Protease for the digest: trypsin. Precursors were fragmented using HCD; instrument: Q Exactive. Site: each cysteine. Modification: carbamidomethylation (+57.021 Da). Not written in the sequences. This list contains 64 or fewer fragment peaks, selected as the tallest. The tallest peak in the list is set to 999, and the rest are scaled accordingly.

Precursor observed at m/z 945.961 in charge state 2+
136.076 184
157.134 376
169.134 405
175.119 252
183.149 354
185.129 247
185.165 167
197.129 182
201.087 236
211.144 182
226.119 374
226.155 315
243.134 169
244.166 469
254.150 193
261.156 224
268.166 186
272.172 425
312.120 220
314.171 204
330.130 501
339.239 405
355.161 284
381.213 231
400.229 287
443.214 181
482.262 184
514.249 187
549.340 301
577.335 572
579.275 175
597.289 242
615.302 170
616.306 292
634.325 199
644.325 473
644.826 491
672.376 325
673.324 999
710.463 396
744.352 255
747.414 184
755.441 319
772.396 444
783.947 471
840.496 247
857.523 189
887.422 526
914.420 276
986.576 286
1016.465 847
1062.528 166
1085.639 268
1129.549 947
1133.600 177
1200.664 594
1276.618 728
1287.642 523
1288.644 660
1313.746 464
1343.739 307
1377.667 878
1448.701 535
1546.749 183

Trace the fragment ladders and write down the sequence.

Taking the precursor at m/z 945.961 with its charge of 2+, we get a neutral mass of 1889.907 Da.

y series, read from the C-terminus, starting from water plus a proton (19.018):
y1 175.119: +156.101 = R
y2 272.172: +97.053 = P
y3 400.229: +128.057 = Q
y5 616.306: +216.077 = a gap that could be D + T, or E + S
y6 673.324: +57.018 = G
y7 772.396: +99.072 = V
y8 887.422: +115.026 = D
y9 1016.465: +129.043 = E
y10 1129.549: +113.084 = L/I
y11 1276.618: +147.069 = F
y12 1377.667: +101.049 = T
y13 1448.701: +71.034 = A
Beyond the last y ion, up to the whole peptide (MH+): 442.21 = a stretch of undetermined residues

b ions in order from the N-terminus, measured from a proton (1.007):
b2 201.087: +200.080 = a gap that could be A + E
b3 330.130: +129.043 = E
b4 443.214: +113.084 = L/I
b5 514.249: +71.035 = A
b6 615.302: +101.053 = T

Putting the steps together: <gap 200.080>ELATFLEDVG<gap 216.077>QPR. This is not a full sequence. Each L may be isoleucine.

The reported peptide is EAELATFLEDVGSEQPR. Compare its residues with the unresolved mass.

200.080 = EA (calculated 200.080)
216.077 = SE (calculated 216.075)
Calculated mass 1889.901 Da; observed 1889.907 Da.

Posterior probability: 0.99
Fragment annotation:
mz,ion
175.12,y(1) +R
272.17,y(2) +P
400.23,y(3) +Q
616.31,y(5) +SE
673.32,y(6) +G
772.40,y(7) +V
887.42,y(8) +D
1016.47,y(9) +E
1129.55,y(10) +L
1276.62,y(11) +F
1377.67,y(12) +T
1448.70,y(13) +A
201.09,b(2) +EA
330.13,b(3) +E
443.21,b(4) +L
514.25,b(5) +A
615.30,b(6) +T
312.12,b(3)-18
597.29,b(6)-18
744.35,b(7)-18
157.13,LA-28 internal
185.13,LA internal
226.12,QP internal
243.13,EL internal
314.17,AEL internal
355.16,EQP internal